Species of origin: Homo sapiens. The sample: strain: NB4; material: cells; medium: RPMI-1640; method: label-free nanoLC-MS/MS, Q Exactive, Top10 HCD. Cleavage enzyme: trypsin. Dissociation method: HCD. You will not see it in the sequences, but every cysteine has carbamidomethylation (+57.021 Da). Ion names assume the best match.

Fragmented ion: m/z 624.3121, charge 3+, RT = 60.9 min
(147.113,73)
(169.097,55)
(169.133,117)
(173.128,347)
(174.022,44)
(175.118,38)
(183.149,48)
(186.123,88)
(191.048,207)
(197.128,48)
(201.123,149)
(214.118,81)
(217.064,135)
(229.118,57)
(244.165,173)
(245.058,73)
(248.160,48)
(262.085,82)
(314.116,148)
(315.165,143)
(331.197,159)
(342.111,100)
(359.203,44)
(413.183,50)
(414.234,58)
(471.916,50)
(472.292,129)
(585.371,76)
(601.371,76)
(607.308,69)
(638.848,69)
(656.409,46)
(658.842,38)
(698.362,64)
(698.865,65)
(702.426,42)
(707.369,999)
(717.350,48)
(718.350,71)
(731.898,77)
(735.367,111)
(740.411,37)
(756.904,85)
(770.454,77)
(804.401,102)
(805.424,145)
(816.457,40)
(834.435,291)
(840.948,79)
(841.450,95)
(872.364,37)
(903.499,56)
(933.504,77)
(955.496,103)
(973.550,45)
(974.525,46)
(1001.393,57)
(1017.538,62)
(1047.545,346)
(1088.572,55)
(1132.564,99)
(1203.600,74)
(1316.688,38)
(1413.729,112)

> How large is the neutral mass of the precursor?
1869.914 Da, obtained as 3 × (m/z − 1.00728).

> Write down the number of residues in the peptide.
Length: 17 residues.

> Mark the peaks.
147.113: y_1 | 248.160: y_2 | 973.550: y_9 | 1088.572: y_10 | 1203.600: y_11 | 1316.688: y_12 | 658.842: y_12++ | 1413.729: y_13 | 707.369: y_13++ | 756.904: y_14++ | 805.424: y_15++ | 840.948: y_16++ | 191.048: b_1 | 262.085: b_2 | 698.362: y_13-H2O++ | 698.865: y_13-H2O++ M+1 | 841.450: y_16++ M+1

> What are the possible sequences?
(carb)-M(ox)APVPLDDSNRPASLTK - highly likely
Likely interfering peptide: IDNSNTPFLPK/2 at m/z 623.33, with 229.118: b_2 | 244.165: y_2 | 601.371: y_5 | 816.457: y_7 | 1017.538: y_9 | 1132.564: y_10